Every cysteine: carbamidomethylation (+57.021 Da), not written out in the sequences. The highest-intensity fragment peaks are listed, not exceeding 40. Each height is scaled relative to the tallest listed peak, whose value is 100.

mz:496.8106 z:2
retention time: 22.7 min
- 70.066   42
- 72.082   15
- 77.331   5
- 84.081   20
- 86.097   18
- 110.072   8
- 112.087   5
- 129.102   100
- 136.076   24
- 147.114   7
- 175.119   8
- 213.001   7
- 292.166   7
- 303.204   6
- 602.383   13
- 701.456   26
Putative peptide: YKVTVVGVK (confidence 99%)
Modifications: none
Formula: C47H81N11O12
Theoretical neutral mass: 991.6066 Da
Precursor error: +0.0 ppm
Intensity explained: 70%
Backbone bonds with an ion: 4 of 8
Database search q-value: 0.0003
Protein match: TrkA family potassium uptake protein (NMQ05_03625, A0ACD4B7L0)
Observed mass: 991.607 Da
Residues whose order the peaks leave open: Y1-K2, T4-V6, G7-V8
Fragment matches: 72.08 V immonium, 84.08 K-17 immonium, 129.10 y1-18, 136.08 Y immonium, 147.11 y1, 292.17 b2, 303.20 y3, 602.38 y6, 701.46 y7

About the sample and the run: The analysed material came from Microbacterium sp. Sample conditions: strain: HG3. The protease here was trypsin. Recorded on Q Exactive HF.